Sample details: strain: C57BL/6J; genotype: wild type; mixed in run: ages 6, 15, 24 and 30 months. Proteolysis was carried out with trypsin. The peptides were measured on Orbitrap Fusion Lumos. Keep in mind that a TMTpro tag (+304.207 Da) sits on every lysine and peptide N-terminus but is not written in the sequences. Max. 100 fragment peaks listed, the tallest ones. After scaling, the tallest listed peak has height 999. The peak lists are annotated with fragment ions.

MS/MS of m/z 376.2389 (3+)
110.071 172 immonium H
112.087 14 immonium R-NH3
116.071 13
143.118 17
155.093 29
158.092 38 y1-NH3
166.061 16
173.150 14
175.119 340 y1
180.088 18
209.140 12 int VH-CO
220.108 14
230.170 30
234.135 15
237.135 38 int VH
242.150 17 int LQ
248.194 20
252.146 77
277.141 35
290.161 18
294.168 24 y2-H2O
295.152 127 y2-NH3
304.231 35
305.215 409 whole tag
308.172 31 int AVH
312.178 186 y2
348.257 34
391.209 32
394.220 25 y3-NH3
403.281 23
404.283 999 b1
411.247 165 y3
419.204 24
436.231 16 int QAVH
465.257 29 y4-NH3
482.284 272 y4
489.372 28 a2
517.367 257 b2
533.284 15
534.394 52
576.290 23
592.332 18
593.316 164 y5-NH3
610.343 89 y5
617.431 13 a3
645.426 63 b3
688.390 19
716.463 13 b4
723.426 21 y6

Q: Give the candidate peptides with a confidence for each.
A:
* VLQAVHR | 0.99

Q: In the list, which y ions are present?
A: y1, y2, y3, y4, y5 and y6.

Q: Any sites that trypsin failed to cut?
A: Missed cleavages: none.